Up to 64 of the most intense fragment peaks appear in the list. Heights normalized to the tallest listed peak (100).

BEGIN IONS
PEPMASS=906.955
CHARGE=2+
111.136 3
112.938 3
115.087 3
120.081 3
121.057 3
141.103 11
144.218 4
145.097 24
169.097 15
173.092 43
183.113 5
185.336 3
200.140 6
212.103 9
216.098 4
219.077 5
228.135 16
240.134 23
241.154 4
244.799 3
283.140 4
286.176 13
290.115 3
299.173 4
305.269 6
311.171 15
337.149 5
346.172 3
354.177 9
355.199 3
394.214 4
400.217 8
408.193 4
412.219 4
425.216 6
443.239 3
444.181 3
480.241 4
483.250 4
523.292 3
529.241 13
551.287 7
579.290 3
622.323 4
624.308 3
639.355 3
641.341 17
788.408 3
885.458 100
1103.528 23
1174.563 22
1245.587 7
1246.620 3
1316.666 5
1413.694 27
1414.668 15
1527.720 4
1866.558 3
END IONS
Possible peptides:
#1 TALNPAAAW[Dioxidation]PFPTGNRP (probable)
Modified residues: dioxidation on W9 | Molecular formula: C82H121N23O24 | Calculated mass: 1811.8955 Da | Protein's organism: Cupriavidus necator | Neutral mass: 1811.895 Da | Stretches of unproven order: T1-A2, P5-A6, P12-T13, G14-P17
Interpreted peaks: y(4) 443.239 | y(6) 641.341 | y(7) 788.408 | y(8) 885.458 | y(9) 1103.528 | y(10) 1174.563 | y(11) 1245.587 | y(13) 1413.694 | y(14) 1527.720 | b(2) 173.092 | b(3) 286.176 | b(4) 400.217 | b(7) 639.355 | y(6)-17 624.308 | b(5)-17 480.241 | b(6)-17 551.287 | b(7)-17 622.323 | a(2) 145.097 | int(PA-28) 141.103 | int(PA) 169.097 | int(LN-28) 200.140 | int(NP) 212.103 | int(LN) 228.135 | int(PAA) 240.134 | int(NPA) 283.140 | int(AW[Dioxidation]) 290.115 | int(ALN) 299.173 | int(PAAA) 311.171 | int(NPAA) 354.177 | int(PAAAW[Dioxidation]) 529.241 | Imm-F 120.081

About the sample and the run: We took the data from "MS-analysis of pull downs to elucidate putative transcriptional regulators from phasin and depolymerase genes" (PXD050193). Sample species: Cupriavidus necator H16. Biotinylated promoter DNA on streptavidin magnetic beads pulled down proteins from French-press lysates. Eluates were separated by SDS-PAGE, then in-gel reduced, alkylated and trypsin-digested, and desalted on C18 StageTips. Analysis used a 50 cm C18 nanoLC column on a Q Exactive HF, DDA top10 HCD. Protease used: trypsin. The instrument in this experiment was Q Exactive HF. Charge deconvolution was applied to those fragments whose charge was readable.